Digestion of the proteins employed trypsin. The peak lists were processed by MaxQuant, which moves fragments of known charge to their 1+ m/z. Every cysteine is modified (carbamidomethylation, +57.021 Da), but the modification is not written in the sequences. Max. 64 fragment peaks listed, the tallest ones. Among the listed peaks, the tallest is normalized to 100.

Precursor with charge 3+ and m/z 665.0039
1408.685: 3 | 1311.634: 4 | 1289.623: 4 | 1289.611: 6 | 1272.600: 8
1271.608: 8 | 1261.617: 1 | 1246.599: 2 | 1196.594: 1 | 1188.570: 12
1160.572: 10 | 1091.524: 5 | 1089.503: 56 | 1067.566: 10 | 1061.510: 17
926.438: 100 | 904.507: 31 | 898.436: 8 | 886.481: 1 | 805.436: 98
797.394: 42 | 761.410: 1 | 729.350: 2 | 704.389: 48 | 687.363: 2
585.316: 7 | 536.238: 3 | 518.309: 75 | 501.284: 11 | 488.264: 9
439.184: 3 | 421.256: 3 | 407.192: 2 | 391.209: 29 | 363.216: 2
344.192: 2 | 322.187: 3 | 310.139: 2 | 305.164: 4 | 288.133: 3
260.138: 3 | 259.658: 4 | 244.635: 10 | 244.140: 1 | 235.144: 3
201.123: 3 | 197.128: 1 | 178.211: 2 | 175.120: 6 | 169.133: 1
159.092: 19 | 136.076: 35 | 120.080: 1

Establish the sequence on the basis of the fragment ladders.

With a charge of 3+, the precursor at m/z 665.0039 amounts to 1991.990 Da as a neutral molecule.

y ions, from the C-terminus, starting at water plus a proton (19.018):
y1 175.120: +156.102 = R
y2 322.187: +147.067 = F
y3 421.256: +99.069 = V
y4 518.309: +97.053 = P
y5 704.389: +186.080 = W
y6 805.436: +101.047 = T
y7 904.507: +99.071 = V
y8 1067.566: +163.059 = Y
y10 1311.634: +244.068 = possibly D + E
y11 1408.685: +97.051 = P
Last y ion to whole peptide (MH+): 584.31 = an unresolved gap

b series, reading in from the N-terminus, initial value a proton (1.007):
b2 244.140: +243.133 = possibly D + K, or R + S
b3 391.209: +147.069 = F
b4 488.264: +97.055 = P
b5 585.316: +97.052 = P
b7 797.394: +212.078 = possibly D + P
b8 926.438: +129.044 = E
b9 1089.503: +163.065 = Y
b10 1188.570: +99.067 = V
b11 1289.611: +101.041 = T

The complement of y 1311.634 lies 115.02 from b 797.394: D

Putting the steps together: {243.133}FPPPDEYVTWPVFR. This is not a full sequence.

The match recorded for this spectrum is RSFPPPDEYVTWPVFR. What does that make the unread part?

RS accounts for the 243.133 gap (calc. 243.133).
Peptide mass: 1991.989 Da (calculated).

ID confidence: 0.99
Fragment annotation:
| m/z | ion |
|---|---|
| 120.080 | immonium F |
| 136.076 | immonium Y |
| 159.092 | immonium W |
| 169.133 | int. PV-CO |
| 175.120 | y1 |
| 197.128 | int. PV |
| 201.123 | int. VT |
| 244.140 | b2 |
| 244.635 | b4²⁺ |
| 259.658 | y4²⁺ |
| 260.138 | int. TW-CO |
| 288.133 | int. TW |
| 305.164 | y2-NH3 |
| 310.139 | int. PPD |
| 322.187 | y2 |
| 363.216 | a3 |
| 391.209 | b3 |
| 407.192 | int. PPPD |
| 421.256 | y3 |
| 439.184 | int. PPDE |
| 488.264 | b4 |
| 501.284 | y4-NH3 |
| 518.309 | y4 |
| 536.238 | int. PPPDE |
| 585.316 | b5 |
| 687.363 | y5-NH3 |
| 704.389 | y5 |
| 729.350 | b12-H2O²⁺ |
| 797.394 | b7 |
| 805.436 | y6 |
| 904.507 | y7 |
| 926.438 | b8 |
| 1061.510 | a9 |
| 1067.566 | y8 |
| 1089.503 | b9 |
| 1160.572 | a10 |
| 1188.570 | b10 |
| 1261.617 | a11 |
| 1271.608 | b11-H2O |
| 1272.600 | b11-NH3 |
| 1289.611 | b11 |
| 1311.634 | y10 |
| 1408.685 | y11 |